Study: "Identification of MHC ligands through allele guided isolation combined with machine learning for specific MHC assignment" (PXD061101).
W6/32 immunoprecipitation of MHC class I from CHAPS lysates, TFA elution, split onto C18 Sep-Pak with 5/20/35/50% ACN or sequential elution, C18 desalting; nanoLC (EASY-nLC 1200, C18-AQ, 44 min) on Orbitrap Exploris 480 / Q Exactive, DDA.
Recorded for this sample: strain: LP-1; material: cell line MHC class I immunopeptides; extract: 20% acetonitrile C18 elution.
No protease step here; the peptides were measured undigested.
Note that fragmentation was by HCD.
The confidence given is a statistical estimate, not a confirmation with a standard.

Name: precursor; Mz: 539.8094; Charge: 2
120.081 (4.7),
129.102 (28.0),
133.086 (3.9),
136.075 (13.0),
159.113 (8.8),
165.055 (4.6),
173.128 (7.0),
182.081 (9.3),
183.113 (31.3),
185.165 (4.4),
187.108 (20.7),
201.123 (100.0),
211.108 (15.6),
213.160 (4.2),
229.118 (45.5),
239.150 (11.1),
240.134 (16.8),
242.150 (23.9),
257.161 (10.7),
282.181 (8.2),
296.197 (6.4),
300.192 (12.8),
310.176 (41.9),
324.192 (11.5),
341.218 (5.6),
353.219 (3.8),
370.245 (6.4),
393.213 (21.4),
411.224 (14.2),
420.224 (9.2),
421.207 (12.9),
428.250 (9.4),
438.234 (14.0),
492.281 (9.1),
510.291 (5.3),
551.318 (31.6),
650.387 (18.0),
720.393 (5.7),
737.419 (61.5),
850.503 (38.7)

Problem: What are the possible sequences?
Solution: EVISVLQKY
Match probability: 99%

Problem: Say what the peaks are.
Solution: [(182.08, "y1 +Y"), (310.18, "y2 +K"), (438.23, "y3 +Q"), (551.32, "y4 +L"), (650.39, "y5 +V"), (737.42, "y6 +S"), (850.50, "y7 +I"), (229.12, "b2 +EV"), (420.22, "y3-H2O"), (421.21, "y3-NH3"), (720.39, "y6-NH3"), (211.11, "b2-H2O"), (324.19, "b3-H2O"), (411.22, "b4-H2O"), (510.29, "b5-H2O"), (201.12, "a2"), (159.11, "internal-SV-CO"), (185.17, "internal-VI-CO"), (187.11, "internal-SV"), (213.16, "internal-VI"), (242.15, "internal-LQ"), (257.16, "internal-QK"), (282.18, "internal-VIS-H2O"), (300.19, "internal-VIS"), (341.22, "internal-VLQ"), (370.25, "internal-LQK"), (428.25, "internal-SVLQ"), (136.08, "imm(Y)")]

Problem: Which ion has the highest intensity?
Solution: The ion a2 gives the peak at m/z 201.123; it corresponds to the first 2 residues (EV), charge 1+, minus CO.